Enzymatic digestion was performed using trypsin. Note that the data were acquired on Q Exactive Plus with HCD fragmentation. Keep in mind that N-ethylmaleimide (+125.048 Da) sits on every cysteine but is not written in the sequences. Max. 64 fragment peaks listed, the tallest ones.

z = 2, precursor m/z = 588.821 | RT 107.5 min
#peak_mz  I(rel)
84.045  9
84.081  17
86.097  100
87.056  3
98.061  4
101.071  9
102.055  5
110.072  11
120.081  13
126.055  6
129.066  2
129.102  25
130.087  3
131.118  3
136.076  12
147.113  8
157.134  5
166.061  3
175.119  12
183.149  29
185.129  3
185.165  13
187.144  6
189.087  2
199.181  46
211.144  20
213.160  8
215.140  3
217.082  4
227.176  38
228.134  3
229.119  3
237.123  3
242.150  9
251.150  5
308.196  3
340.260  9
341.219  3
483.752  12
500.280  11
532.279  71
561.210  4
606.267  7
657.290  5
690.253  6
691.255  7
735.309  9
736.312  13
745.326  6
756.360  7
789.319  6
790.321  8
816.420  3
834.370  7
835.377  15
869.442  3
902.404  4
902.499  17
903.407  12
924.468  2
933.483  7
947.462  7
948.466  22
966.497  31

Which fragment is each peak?
147.113 y(1)+ +K; 657.290 y(5)+; 756.360 y(6)+ +V; 869.442 y(7)+ +I; 966.497 y(8)+ +P; 483.752 y(8)++; 532.279 y(9)++ +P; 211.144 b(2)+ +IP; 308.196 b(3)+ +P; 129.102 y(1)-H2O+; 130.087 y(1)-NH3+; 902.499 y(8)-CH4SO+; 500.280 y(9)-CH4SO++; 183.149 a(2)+; 84.045 immonium E-H2O; 84.081 immonium K-NH3; 86.097 immonium L/I; 102.055 immonium E; 136.076 immonium Y

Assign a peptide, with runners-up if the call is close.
{"IPPIVYEM(ox)AK": "very high"}

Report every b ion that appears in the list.
b2 and b3.